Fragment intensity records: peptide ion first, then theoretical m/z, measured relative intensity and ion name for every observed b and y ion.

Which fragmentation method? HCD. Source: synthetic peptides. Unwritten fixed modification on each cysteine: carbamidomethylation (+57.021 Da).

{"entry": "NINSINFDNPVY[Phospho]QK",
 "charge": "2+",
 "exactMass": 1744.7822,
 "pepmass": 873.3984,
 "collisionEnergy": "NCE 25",
 "mz": [147.113, 228.134, 275.171, 429.209, 518.201, 656.336, 714.322, 759.835, 828.365, 943.392, 1090.460, 1204.503, 1317.588, 1404.620, 1518.662],
 "intensity": [7, 50, 18, 31, 37, 8, 59, 20, 28, 45, 48, 100, 33, 39, 33],
 "assignment": ["y1", "b2", "y2", "b4", "y3", "b6", "y5", "y12^2", "y6", "y7", "y8", "y9", "y10", "y11", "y12"]}

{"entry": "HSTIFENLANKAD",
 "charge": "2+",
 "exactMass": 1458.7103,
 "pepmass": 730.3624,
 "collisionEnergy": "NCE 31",
 "mz": [205.082, 225.098, 326.146, 333.177, 358.174, 415.196, 439.230, 447.220, 471.738, 507.256, 511.251, 518.257, 586.298, 628.325, 631.341, 663.844, 715.341, 745.384, 829.384, 874.427, 942.468, 1013.505, 1021.495, 1127.548, 1134.579, 1235.627, 1322.659],
 "intensity": [4, 100, 16, 44, 5, 9, 29, 30, 16, 6, 3, 20, 17, 6, 6, 48, 22, 12, 44, 14, 35, 41, 21, 32, 7, 23, 23],
 "assignment": ["y2", "b2", "b3", "y3", "b6^2", "b7^2", "b4", "y4", "b8^2", "b9^2", "y9^2", "y5", "b5", "b11^2", "y6", "b12^2", "b6", "y7", "b7", "y8", "b8", "b9", "y9", "b10", "y10", "y11", "y12"]}

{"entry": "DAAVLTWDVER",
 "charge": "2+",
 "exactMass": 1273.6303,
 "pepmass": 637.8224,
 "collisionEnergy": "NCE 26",
 "mz": [175.119, 187.071, 258.108, 304.162, 357.177, 403.230, 459.738, 470.261, 509.272, 518.257, 571.309, 704.336, 805.384, 918.468, 1017.536, 1088.573],
 "intensity": [4, 26, 79, 2, 37, 5, 2, 8, 1, 11, 4, 31, 72, 100, 24, 6],
 "assignment": ["y1", "b2", "b3", "y2", "b4", "y3", "y7^2", "b5", "y8^2", "y4", "b6", "y5", "y6", "y7", "y8", "y9"]}

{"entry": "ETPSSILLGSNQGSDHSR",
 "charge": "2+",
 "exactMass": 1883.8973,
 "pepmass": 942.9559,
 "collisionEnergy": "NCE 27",
 "mz": [262.151, 399.210, 579.268, 615.298, 658.290, 692.352, 728.383, 786.349, 827.911, 841.467, 878.435, 900.392, 987.424, 1044.445, 1157.529, 1270.613, 1383.698, 1470.729],
 "intensity": [4, 12, 12, 12, 8, 8, 16, 8, 100, 12, 8, 12, 16, 80, 40, 36, 8, 4],
 "assignment": ["y2", "y3", "y11^2", "b6", "y6", "y13^2", "b7", "y7", "y16^2", "b8", "y17^2", "y8", "y9", "y10", "y11", "y12", "y13", "y14"]}

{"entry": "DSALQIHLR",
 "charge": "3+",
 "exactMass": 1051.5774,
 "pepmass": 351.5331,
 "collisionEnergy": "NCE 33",
 "mz": [175.119, 203.066, 213.135, 269.677, 288.203, 333.706, 390.248, 425.262, 538.346, 666.405, 779.489],
 "intensity": [65, 12, 22, 9, 46, 5, 12, 82, 100, 75, 11],
 "assignment": ["y1", "b2", "y3^2", "y4^2", "y2", "y5^2", "y6^2", "y3", "y4", "y5", "y6"]}

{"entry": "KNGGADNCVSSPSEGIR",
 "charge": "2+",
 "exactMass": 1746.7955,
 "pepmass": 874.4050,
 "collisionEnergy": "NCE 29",
 "mz": [175.119, 243.145, 345.224, 428.225, 543.252, 657.295, 658.352, 745.384, 810.358, 832.416, 916.394, 931.484, 1003.426, 1090.458, 1091.515, 1205.558, 1320.585, 1391.622, 1448.643, 1505.665],
 "intensity": [27, 16, 37, 9, 55, 9, 69, 44, 28, 100, 17, 37, 9, 13, 29, 46, 17, 6, 11, 17],
 "assignment": ["y1", "b2", "y3", "b5", "b6", "b7", "y6", "y7", "y16^2", "y8", "b9", "y9", "b10", "b11", "y10", "y11", "y12", "y13", "y14", "y15"]}

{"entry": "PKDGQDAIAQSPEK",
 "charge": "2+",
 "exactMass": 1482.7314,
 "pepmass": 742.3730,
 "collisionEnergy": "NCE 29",
 "mz": [147.113, 226.155, 341.182, 373.208, 460.240, 526.262, 588.299, 641.289, 659.336, 693.847, 772.420, 825.410, 843.457, 958.484, 1024.506, 1111.538, 1143.564, 1258.591, 1337.633],
 "intensity": [15, 61, 26, 61, 43, 10, 14, 30, 65, 89, 10, 34, 41, 29, 15, 37, 42, 100, 9],
 "assignment": ["y1", "b2", "b3", "y3", "y4", "b5", "y5", "b6", "y6", "y13^2", "y7", "b8", "y8", "y9", "b10", "b11", "y11", "y12", "b13"]}